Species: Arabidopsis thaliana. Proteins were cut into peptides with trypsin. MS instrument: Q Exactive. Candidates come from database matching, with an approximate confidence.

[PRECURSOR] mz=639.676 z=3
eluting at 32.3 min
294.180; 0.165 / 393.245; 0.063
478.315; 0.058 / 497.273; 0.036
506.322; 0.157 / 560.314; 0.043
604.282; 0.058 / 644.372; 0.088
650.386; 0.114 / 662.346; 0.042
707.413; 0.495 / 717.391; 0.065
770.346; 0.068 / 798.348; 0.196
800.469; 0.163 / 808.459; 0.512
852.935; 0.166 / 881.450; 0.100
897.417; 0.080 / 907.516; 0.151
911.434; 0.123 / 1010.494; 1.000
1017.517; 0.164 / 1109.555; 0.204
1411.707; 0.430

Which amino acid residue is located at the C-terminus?
Lysine (K).

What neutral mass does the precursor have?
A neutral mass of 1916.006 Da follows from (m/z − 1.00728) × 3.

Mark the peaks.
294.180,y2 +FK
393.245,y3 +V
650.386,y6 +GSI
707.413,y7 +G
808.459,y8 +T
907.516,y9 +V
852.935,y16²⁺
881.450,b8
1010.494,b9 +E
1109.555,b10 +V
1411.707,b14

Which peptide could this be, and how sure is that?
1. VLVGHPDYEVTGGSIVFK: 0.99

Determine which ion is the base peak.
At m/z 1010.494: b9, corresponding to the first 9 residues (VLVGHPDYE), charge 1+.